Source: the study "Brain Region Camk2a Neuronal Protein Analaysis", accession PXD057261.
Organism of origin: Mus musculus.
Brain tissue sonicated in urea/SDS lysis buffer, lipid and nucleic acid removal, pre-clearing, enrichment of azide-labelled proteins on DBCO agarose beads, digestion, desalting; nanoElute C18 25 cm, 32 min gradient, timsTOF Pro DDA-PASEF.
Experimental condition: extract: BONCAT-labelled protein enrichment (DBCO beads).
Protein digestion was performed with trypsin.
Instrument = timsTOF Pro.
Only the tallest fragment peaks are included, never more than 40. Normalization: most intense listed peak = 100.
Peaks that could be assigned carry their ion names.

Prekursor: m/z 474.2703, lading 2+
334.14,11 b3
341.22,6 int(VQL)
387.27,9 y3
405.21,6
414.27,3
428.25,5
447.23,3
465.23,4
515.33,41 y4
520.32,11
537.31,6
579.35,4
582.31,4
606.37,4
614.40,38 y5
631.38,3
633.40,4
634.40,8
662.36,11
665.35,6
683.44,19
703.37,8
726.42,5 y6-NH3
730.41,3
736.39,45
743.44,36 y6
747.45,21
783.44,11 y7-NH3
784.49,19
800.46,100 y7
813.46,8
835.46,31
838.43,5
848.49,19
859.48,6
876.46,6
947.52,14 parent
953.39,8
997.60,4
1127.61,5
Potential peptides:
1. FGEVQLVR (99%)
Formula: C43H70N12O12
Calculated monoisotopic mass: 946.5236 Da
Backbone bonds with an ion: 5 of 7
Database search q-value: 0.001
Measured neutral mass: 946.526 Da
Peptide ends: one end was not made by the enzyme
Order not fixed by the main ion series: L6-R8